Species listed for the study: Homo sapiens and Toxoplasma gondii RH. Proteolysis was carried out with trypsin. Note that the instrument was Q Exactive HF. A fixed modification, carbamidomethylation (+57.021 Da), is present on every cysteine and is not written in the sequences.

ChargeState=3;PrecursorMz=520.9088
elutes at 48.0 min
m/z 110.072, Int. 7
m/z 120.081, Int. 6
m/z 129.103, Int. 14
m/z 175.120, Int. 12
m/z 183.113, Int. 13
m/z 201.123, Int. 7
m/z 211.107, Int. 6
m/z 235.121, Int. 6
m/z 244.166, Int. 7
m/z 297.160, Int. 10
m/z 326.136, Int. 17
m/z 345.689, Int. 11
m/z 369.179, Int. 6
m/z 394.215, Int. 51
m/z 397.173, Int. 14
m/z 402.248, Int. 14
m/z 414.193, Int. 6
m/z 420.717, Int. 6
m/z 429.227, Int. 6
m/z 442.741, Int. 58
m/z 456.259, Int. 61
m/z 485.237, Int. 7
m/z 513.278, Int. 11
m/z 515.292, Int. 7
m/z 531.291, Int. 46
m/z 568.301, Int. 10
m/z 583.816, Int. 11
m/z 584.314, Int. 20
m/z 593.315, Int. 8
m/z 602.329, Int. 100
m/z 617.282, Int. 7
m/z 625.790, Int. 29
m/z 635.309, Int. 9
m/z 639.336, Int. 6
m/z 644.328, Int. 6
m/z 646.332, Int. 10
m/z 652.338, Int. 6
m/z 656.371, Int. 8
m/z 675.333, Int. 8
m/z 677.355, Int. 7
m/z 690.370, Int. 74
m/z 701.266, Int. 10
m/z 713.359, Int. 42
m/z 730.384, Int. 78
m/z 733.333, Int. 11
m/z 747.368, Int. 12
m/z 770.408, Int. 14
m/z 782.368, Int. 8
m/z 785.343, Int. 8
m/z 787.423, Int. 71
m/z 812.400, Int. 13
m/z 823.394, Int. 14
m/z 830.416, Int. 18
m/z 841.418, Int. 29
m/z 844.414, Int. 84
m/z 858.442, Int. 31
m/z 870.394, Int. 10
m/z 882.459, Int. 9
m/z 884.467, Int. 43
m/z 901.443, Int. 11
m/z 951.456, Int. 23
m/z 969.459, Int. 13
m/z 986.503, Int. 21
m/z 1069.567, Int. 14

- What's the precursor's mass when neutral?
  Subtract 1.00728 from the m/z and multiply the result by 3: 1559.705 Da.

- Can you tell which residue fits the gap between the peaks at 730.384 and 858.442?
  A difference of 128.058 is observed; it matches glutamine (Q), residue mass 128.059.

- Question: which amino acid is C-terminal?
  R (arginine).

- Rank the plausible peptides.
  EVDACQQQAENLR (prob. 99%)

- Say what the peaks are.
  y1	175.120
a2	201.123
b2-18	211.107
b3-18	326.136
b4-18	397.173
y3	402.248
y7-18^2	420.717
y8-17^2	485.237
y4-18	513.278
y4	531.291
y5-18	584.314
y5	602.329
y6-17	713.359
y6	730.384
y7-17	841.418
y7	858.442
y8	986.503